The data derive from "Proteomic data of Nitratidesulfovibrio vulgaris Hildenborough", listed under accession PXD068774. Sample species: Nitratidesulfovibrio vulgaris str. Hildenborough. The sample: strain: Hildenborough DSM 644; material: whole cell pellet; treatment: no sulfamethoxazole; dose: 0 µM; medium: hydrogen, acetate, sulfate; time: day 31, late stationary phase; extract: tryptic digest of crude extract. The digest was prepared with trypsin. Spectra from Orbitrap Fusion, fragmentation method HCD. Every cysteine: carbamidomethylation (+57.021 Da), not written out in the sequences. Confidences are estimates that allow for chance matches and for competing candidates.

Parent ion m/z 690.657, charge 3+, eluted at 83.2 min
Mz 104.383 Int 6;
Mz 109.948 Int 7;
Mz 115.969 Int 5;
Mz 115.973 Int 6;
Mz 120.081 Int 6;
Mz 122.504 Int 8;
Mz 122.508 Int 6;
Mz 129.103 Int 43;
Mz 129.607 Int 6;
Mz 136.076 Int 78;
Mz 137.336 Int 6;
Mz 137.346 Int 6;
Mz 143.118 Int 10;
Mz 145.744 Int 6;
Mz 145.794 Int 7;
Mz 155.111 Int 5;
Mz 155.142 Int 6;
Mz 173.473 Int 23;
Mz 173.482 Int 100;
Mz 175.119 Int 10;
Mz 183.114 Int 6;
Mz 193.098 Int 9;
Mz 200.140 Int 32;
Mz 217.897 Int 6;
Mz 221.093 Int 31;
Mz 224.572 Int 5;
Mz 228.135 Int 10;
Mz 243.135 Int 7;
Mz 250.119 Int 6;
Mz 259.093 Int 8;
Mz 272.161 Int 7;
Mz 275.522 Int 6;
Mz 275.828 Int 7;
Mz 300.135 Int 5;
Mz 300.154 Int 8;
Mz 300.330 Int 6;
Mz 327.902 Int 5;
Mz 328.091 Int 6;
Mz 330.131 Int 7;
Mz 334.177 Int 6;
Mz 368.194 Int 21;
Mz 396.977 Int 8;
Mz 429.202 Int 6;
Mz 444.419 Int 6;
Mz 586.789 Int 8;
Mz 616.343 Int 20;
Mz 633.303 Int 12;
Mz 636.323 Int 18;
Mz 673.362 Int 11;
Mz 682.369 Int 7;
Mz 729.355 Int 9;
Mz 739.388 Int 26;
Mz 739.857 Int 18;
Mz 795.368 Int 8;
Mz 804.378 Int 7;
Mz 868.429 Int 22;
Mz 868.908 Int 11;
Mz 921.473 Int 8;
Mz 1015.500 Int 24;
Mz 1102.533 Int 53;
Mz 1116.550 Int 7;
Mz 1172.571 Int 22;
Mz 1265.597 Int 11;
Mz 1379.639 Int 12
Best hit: YGLEEVNYSFEGHQIER
Match probability: 0.99
Chemical formula: C92H132N24O31
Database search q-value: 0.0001
From protein: Uncharacterized protein (DVU_2427, Q729C4)
Residues: 57-73
Protein's organism: Nitratidesulfovibrio vulgaris
Matched peaks:
  175.119 y1
  682.369 y5
  739.388 y6
  868.429 y7
  1015.500 y8
  1102.533 y9
  1265.597 y10
  633.303 y10++
  1379.639 y11
  739.857 y12++
  804.378 y13++
  868.908 y14++
  221.093 b2
  334.177 b3
  795.368 y13-H2O++
  193.098 a2
  300.154 GLE internal
  429.202 GLEE internal
  120.081 Imm-F
  136.076 Imm-Y